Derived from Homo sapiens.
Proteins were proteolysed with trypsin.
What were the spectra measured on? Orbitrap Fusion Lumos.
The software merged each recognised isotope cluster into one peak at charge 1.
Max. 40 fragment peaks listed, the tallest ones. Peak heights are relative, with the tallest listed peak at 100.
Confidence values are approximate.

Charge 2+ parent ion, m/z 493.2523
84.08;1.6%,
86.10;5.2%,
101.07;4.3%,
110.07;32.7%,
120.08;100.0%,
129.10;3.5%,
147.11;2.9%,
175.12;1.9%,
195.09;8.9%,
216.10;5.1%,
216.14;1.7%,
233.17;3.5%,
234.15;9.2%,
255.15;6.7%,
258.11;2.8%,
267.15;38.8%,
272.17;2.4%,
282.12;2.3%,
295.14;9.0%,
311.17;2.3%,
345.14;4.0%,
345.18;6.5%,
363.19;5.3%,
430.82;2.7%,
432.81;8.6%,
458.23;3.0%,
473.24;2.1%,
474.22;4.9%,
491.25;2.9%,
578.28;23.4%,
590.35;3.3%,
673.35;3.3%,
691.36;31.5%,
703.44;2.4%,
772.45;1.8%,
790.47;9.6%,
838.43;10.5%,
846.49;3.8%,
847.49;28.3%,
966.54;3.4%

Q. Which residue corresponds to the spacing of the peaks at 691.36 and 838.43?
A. The step is 147.07; phenylalanine (F) has residue mass 147.07 and matches it.

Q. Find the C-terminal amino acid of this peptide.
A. Lysine (K).

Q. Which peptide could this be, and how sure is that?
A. FFLSQESK
How sure: 99%

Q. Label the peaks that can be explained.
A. immonium F = 120.08, a2 = 267.15, y6 = 691.36, y5 = 578.28, y7 = 838.43, y2 = 234.15, b2 = 295.14, y3-H2O = 345.18, y3 = 363.19, immonium L/I = 86.10, internal SQ = 216.10, y4-NH3 = 474.22, immonium Q = 101.07, internal SQE = 345.14, y1-H2O = 129.10, y6-H2O = 673.35, internal LSQE = 458.23, y1 = 147.11, y4 = 491.25, internal QE = 258.11, y4-H2O = 473.24, y2-H2O = 216.14, immonium K-NH3 = 84.08

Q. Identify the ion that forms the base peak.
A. The ion immonium F accounts for m/z 120.08: the immonium ion of phenylalanine.

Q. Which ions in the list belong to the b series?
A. b2.